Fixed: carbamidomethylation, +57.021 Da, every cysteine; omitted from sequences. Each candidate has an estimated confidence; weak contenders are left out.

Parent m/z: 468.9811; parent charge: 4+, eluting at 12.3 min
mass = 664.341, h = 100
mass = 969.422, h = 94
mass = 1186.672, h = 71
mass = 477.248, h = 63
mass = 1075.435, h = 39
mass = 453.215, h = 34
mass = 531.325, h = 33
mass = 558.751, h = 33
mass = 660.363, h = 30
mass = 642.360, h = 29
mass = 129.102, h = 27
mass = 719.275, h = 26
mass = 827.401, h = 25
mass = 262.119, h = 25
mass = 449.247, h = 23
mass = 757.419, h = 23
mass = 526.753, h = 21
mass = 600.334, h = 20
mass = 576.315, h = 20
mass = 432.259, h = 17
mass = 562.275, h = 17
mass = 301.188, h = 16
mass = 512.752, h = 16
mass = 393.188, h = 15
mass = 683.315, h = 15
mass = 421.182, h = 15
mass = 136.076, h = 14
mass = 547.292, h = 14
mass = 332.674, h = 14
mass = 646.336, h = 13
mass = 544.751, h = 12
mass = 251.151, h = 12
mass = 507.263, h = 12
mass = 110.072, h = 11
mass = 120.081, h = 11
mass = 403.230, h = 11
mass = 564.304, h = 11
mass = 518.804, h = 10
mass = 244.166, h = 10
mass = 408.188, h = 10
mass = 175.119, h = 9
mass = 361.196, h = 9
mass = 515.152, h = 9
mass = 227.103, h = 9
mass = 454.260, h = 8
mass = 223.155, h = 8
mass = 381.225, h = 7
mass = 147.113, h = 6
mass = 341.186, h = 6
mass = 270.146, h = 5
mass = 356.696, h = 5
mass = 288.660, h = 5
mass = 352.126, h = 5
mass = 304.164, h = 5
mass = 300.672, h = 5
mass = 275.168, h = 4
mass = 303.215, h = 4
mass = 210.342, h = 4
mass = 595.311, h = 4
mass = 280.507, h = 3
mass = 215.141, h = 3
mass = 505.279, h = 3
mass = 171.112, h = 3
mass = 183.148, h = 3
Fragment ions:
969.42	b_8
531.33	y_4
558.75	b_9^2
660.36	y_5
642.36	y_5-H2O
129.10	y_1-H2O
757.42	y_6
432.26	y_3
251.15	b_2
110.07	immonium H
120.08	immonium F
361.20	b_3-H2O
223.16	a_2
147.11	y_1
303.22	y_2
Call: HIQGDRM(ox)DFPEVERK
Reliability: 99%
Molecular formula: C79H125N25O26S
Calculated monoisotopic mass: 1871.8948 Da
Share of listed intensity explained: 30%
Cleavages seen: 8 of 14
From protein: 38 kDa ribosome-associated protein (Rap38, Q6Y682)
Location: 116-130
Taxon: Chlamydomonas reinhardtii
Precursor neutral mass: 1871.895 Da
Stretches of unproven order: H1-I2, Q3-D8

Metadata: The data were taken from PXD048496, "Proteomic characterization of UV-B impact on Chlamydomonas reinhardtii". Biological source: Chlamydomonas reinhardtii. Recorded for this sample: material: cells, membrane-enriched pellet; treatment: control (UV-B blocked); time: 16 h; medium: High Salt Medium. enzyme=trypsin. Note that the instrument was Q Exactive HF.